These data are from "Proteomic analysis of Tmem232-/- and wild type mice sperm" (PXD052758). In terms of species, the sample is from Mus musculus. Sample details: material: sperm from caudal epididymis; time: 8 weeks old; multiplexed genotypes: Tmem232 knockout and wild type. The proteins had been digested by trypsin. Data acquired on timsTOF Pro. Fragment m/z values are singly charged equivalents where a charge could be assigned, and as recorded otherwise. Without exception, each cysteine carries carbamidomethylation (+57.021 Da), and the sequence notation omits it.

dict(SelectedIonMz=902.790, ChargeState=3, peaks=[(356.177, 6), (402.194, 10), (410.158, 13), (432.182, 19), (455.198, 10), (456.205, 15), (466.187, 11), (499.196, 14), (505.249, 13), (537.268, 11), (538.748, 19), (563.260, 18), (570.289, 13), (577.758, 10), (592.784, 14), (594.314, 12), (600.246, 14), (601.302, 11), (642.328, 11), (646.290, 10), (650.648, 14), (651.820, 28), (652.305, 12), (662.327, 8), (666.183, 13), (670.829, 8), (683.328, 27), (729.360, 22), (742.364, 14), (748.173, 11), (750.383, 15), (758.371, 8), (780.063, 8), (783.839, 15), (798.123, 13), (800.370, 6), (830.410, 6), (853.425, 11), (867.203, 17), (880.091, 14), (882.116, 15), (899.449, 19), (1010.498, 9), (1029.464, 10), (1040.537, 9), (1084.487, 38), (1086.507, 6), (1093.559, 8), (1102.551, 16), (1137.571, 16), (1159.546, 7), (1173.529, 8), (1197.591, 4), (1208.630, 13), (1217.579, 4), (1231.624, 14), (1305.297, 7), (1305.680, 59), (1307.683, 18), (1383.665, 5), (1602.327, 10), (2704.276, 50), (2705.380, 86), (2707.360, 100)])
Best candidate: TKGDTPASAGDTLSVPAPAVQHEDTIK
Probability correct: 90%
Close rivals: none
PTMs: none; Share of listed intensity explained: 22%; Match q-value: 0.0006; Precursor neutral mass: 2705.348 Da; Order not shown by the fragments: T1-D4, P6-S8, A9-S14, A19-Q21, H22-K27
Marked peaks: 402.194 [b4] | 651.820 [b14(2+)] | 662.327 [int. PAVQHE] | 742.364 [y6] | 758.371 [b8] | 1040.537 [y9] | 1084.487 [b12-H2O] | 1093.559 [y22-H2O(2+)] | 1102.551 [y22(2+)] | 1137.571 [y10] | 1197.591 [b13-H2O] | 1208.630 [y11] | 1305.680 [y12] | 1383.665 [b15-H2O]